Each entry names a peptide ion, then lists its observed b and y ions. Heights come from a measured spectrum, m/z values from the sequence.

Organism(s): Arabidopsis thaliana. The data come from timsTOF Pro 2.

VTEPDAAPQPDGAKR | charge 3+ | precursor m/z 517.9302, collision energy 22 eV
mz:330.166 int:693 = b3
mz:434.735 int:722 = y8(2+)
mz:563.286 int:999 = y11(2+)
mz:611.812 int:926 = y12(2+)
mz:643.352 int:955 = y6
mz:676.334 int:962 = y13(2+)
mz:726.857 int:802 = y14(2+)
mz:771.411 int:423 = y7
mz:781.373 int:372 = b8
mz:868.464 int:416 = y8

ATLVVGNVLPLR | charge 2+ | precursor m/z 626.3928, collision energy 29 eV
mz:385.245 int:391 = b4
mz:385.256 int:999 = y3
mz:498.340 int:586 = y4
mz:597.408 int:507 = y5
mz:768.473 int:521 = y7
mz:867.530 int:789 = b9
mz:867.541 int:565 = y8
mz:1079.693 int:717 = y10

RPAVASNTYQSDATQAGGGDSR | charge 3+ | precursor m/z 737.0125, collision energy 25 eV
mz:544.778 int:310 = b10(2+)
mz:548.242 int:981 = y6
mz:588.294 int:654 = b11(2+)
mz:619.279 int:479 = y7
mz:645.807 int:619 = b12(2+)
mz:681.326 int:654 = b13(2+)
mz:731.850 int:532 = b14(2+)
mz:747.338 int:631 = y8
mz:795.879 int:707 = b15(2+)
mz:797.426 int:526 = b8
mz:831.398 int:748 = b16(2+)
mz:848.386 int:999 = y9
mz:859.908 int:438 = b17(2+)
mz:888.419 int:561 = b18(2+)
mz:960.490 int:427 = b9
mz:1034.450 int:561 = y11
mz:1121.482 int:847 = y12
mz:1249.540 int:58 = y13

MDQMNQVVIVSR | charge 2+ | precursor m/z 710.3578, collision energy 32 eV
mz:262.151 int:999 = y2
mz:361.219 int:971 = y3
mz:375.133 int:760 = b3
mz:573.372 int:746 = y5
mz:620.217 int:289 = b5
mz:672.440 int:556 = y6
mz:748.275 int:535 = b6
mz:800.499 int:865 = y7
mz:914.542 int:289 = y8
mz:1045.582 int:647 = y9

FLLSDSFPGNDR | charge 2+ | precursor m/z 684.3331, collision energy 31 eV
mz:261.160 int:516 = b2
mz:461.210 int:975 = y4
mz:461.276 int:611 = b4
mz:558.263 int:999 = y5
mz:576.303 int:658 = b5
mz:705.331 int:840 = y6
mz:792.363 int:595 = y7
mz:907.390 int:801 = y8
mz:994.422 int:412 = y9
mz:1107.506 int:698 = y10

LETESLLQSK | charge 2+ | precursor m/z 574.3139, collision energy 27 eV
mz:475.287 int:517 = y4
mz:588.372 int:784 = y5
mz:675.404 int:999 = y6
mz:804.446 int:896 = y7
mz:905.494 int:973 = y8
mz:1001.515 int:542 = b9
mz:1034.536 int:921 = y9

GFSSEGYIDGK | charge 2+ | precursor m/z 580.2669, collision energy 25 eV
mz:319.161 int:889 = y3
mz:652.330 int:700 = y6
mz:728.289 int:123 = b7
mz:781.373 int:435 = y7
mz:868.405 int:253 = y8
mz:955.437 int:999 = y9
mz:956.400 int:869 = b9

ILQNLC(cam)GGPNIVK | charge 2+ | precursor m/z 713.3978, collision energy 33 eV
mz:355.234 int:624 = b3
mz:469.277 int:999 = b4
mz:582.361 int:298 = b5
mz:627.382 int:618 = y6
mz:684.404 int:839 = y7
mz:844.435 int:756 = y8
mz:957.519 int:583 = y9
mz:1071.562 int:375 = y10
mz:1199.620 int:340 = y11
mz:1312.704 int:583 = y12

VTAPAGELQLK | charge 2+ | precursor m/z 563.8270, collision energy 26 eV
mz:630.382 int:765 = y5
mz:687.404 int:744 = y6
mz:739.398 int:191 = b8
mz:758.441 int:999 = y7
mz:855.493 int:496 = y8
mz:926.531 int:446 = y9
mz:1027.578 int:269 = y10

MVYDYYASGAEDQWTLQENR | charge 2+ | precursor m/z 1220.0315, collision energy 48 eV
mz:418.204 int:587 = y3
mz:509.206 int:571 = b4
mz:546.263 int:999 = y4
mz:659.347 int:428 = y5
mz:672.270 int:470 = b5
mz:760.395 int:396 = y6
mz:835.333 int:534 = b6
mz:906.370 int:624 = b7
mz:946.474 int:53 = y7
mz:993.402 int:497 = b8
mz:1050.424 int:534 = b9
mz:1121.461 int:571 = b10
mz:1189.560 int:412 = y9
mz:1446.661 int:211 = y12
mz:1533.693 int:407 = y13
mz:1679.668 int:270 = b14

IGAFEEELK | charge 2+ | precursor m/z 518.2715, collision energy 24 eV
mz:260.197 int:472 = y2
mz:389.239 int:330 = y3
mz:518.261 int:507 = b5
mz:518.282 int:603 = y4
mz:647.325 int:365 = y5
mz:794.393 int:167 = y6
mz:865.430 int:847 = y7
mz:922.452 int:999 = y8

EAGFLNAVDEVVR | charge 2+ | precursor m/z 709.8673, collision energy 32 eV
mz:258.108 int:850 = b3
mz:405.177 int:467 = b4
mz:502.298 int:570 = y4
mz:518.261 int:971 = b5
mz:617.325 int:999 = y5
mz:632.304 int:906 = b6
mz:716.394 int:514 = y6
mz:787.431 int:672 = y7
mz:901.474 int:906 = y8
mz:1014.558 int:495 = y9
mz:1218.648 int:243 = y11